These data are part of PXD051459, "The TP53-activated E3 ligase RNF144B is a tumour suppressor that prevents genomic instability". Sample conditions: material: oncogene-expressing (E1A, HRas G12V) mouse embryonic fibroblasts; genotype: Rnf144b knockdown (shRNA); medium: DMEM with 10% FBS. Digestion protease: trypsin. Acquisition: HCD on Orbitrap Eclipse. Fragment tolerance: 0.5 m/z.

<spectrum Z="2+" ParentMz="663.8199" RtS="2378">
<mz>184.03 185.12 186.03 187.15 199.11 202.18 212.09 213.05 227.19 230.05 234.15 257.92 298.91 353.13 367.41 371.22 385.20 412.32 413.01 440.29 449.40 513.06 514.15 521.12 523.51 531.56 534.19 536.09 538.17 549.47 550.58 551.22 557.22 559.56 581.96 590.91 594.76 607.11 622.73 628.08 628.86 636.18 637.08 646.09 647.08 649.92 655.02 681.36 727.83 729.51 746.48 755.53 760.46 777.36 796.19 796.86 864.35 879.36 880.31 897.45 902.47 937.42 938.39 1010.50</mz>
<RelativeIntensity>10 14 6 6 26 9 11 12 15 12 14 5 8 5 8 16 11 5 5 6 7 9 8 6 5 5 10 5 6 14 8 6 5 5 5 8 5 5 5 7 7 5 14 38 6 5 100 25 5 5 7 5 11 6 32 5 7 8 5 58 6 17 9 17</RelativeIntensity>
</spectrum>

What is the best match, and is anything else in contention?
{"QTSLTDFYHSK": "99%"}

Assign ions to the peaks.
a2: 202.18
b2-H2O: 212.09
b2-NH3: 213.05
b2: 230.05
y2: 234.15
y3-H2O: 353.13
y3: 371.22
b4-H2O: 412.32
y7++: 449.40
y4: 534.19
y9++: 549.47
prec-H2O++: 655.02
y5: 681.36
y6: 796.19
y7-H2O: 879.36
y7: 897.45
y8: 1010.50

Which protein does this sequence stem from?
Cyclin-dependent kinase inhibitor 1 (Cdkn1a, P39689), residues 139 to 149 (shared; other genes: 1).

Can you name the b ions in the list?
b2.

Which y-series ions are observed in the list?
y2, y3, y4, y5, y6, y7, y8 and y9.